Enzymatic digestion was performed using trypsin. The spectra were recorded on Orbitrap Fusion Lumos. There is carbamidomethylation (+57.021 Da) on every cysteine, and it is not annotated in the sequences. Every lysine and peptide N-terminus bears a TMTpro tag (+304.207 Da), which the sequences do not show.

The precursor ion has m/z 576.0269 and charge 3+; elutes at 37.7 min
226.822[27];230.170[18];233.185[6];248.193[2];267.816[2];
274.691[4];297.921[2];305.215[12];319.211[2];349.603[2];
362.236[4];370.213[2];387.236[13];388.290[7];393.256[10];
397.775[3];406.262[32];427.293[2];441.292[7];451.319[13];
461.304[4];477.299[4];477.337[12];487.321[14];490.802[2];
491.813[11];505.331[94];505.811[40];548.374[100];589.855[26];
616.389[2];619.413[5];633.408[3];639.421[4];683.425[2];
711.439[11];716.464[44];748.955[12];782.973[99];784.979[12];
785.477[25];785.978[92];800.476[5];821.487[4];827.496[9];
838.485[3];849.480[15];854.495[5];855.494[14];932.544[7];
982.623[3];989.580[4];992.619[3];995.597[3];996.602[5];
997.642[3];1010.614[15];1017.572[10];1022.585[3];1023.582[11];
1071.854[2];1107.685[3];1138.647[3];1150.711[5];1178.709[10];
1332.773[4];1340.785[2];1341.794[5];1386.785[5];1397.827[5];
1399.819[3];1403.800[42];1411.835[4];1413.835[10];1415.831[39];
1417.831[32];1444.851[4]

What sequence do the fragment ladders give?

The neutral mass of the precursor (m/z 576.0269, 3+) is 1725.059 Da.

From the C-terminus, the y series, with water plus one proton (19.018) as its origin:
y1 451.319: +432.301 = K(+304.21)
y2 548.374: +97.055 = P
y3 619.413: +71.039 = A
y4 716.464: +97.051 = P
y6 932.544: +216.080 = maybe D + T, or E + S; order not shown
How far from the last y ion to MH+? 793.52 = maybe G + K(+304.21), after taking off the terminal +304.21; order not shown

b series read N-terminus first; origin at a proton (1.007):
b1 362.236: +361.229 = G with the terminal +304.21
b? 1010.614: +648.378 = unidentified residues
b? 1178.709: +168.095 = maybe A + P; order not shown
What is left from the last b ion to MH+ less water: 529.35 = maybe K(+304.21) + P; order not shown

Across the two ladders, b 362.236 to the complement of y 932.544: 432.29 = K(+304.21)

So far the sequence reads GK[gap 216.080]PAPK, with masses in place of the unread parts.

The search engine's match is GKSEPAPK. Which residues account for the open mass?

216.080: SE, 216.075 by calculation
Whole peptide: calculated 1725.061 Da, measured 1725.059.

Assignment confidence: near certain
Matched peaks: y2^2 at 274.691, tag ion at 305.215, b1 at 362.236, b2^2 at 397.775, b3^2 at 441.292, y1 at 451.319, b4^2 at 505.811, y2 at 548.374, b6^2 at 589.855, y3 at 619.413, y4 at 716.464, y5-18 at 827.496, y6 at 932.544, a4 at 982.623, b4-18 at 992.619, b4 at 1010.614, a6 at 1150.711, b6 at 1178.709